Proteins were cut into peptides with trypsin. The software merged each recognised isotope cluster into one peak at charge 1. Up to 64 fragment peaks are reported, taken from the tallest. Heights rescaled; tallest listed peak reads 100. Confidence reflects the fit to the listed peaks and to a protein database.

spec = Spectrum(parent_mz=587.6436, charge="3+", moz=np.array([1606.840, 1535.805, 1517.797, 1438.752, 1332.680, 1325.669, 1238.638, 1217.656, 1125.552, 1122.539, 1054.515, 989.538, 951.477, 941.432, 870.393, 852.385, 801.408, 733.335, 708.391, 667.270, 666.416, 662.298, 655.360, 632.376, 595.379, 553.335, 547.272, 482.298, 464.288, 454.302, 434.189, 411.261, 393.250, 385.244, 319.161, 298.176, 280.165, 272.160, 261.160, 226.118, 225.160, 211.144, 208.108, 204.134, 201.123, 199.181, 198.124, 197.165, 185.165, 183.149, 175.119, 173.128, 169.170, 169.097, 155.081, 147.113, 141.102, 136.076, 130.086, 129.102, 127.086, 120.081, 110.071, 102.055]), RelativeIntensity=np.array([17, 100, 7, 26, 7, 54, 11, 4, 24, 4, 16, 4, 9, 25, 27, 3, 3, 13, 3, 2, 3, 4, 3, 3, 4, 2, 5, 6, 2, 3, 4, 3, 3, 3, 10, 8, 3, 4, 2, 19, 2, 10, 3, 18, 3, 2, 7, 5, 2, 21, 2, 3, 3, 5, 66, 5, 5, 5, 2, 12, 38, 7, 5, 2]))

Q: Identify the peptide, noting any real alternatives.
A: GPAPLSLALAHADIDDGK
Conf.: confident

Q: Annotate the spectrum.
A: 1535.805 (y15+), 155.081 (b2+), 1325.669 (y13+), 127.086 (a2+), 870.393 (y8+), 1438.752 (y14+), 941.432 (y9+), 1125.552 (y11+), 183.149 (int. PL-CO), 226.118 (b3+), 204.134 (y2+), 1606.840 (y16+), 1054.515 (y10+), 733.335 (y7+), 129.102 (y1-H2O+), 1238.638 (y12+), 211.144 (int. PL), 319.161 (y3+), 298.176 (int. PLS), 1517.797 (y15-H2O+), 198.124 (a3+), 482.298 (int. PLSLA), 547.272 (y5+), 110.071 (immonium H), 147.113 (y1+), 141.102 (int. PA-CO), 169.097 (int. PA), 434.189 (y4+), 662.298 (y6+), 272.160 (int. SLA), 595.379 (int. PLSLAL), 280.165 (int. PLS-H2O), 208.108 (b3-H2O+), 655.360 (b14-H2O++), 173.128 (int. LS-CO), 411.261 (int. PLSL), 385.244 (int. LSLA), 852.385 (y8-H2O+), 201.123 (int. LS), 130.086 (y1-NH3+)

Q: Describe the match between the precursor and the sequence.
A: Compared with the calculated m/z (587.6441), the error amounts to -0.8 ppm.

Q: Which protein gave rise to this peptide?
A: Cytochrome b6-f complex iron-sulfur subunit 1, chloroplastic (petC1, P30361, Nicotiana tabacum), residues 191 to 208 (not unique: other genes encoding it, 1).